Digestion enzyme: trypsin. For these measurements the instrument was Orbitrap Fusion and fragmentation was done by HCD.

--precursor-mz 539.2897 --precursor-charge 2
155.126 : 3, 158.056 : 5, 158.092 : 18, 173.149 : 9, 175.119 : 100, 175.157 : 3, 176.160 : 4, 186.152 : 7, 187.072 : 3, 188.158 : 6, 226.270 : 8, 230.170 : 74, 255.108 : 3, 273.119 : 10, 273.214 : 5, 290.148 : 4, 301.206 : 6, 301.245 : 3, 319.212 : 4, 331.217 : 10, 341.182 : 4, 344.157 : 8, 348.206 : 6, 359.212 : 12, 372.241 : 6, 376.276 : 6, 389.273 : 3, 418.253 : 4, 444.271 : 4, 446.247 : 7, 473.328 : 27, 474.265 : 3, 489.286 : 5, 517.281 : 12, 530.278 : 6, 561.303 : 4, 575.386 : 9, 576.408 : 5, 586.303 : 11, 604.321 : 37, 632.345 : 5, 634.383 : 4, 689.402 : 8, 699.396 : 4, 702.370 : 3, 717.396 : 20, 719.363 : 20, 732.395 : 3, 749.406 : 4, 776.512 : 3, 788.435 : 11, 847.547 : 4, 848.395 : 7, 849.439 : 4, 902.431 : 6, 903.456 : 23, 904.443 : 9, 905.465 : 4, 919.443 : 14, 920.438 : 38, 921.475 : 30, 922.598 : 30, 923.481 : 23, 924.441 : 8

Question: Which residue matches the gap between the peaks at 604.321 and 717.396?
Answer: Observed difference: 113.075. Matching residue: leucine or isoleucine (L/I). Residue mass: 113.084.

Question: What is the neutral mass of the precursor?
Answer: Neutral mass = 2 × (m/z − 1.00728) = 1076.565 Da.

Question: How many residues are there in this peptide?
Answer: It contains 8 residues.

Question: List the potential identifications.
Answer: [+229.1629]-ESASLADR (confident, 99%)

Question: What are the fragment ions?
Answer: 158.092 [y1-NH3], 175.119 [y1], 187.072 [internal-AD], 230.170 [whole tag], 273.119 [y2-NH3], 290.148 [y2], 331.217 [a1], 344.157 [y3-NH3], 359.212 [b1], 418.253 [a2], 446.247 [b2], 474.265 [y4], 489.286 [a3], 517.281 [b3], 530.278 [prec-H2O²⁺], 561.303 [y5], 586.303 [b4-H2O], 604.321 [b4], 632.345 [y6], 689.402 [a5], 699.396 [b5-H2O], 717.396 [b5], 719.363 [y7], 788.435 [b6], 903.456 [b7]

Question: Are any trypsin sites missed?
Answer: No, none.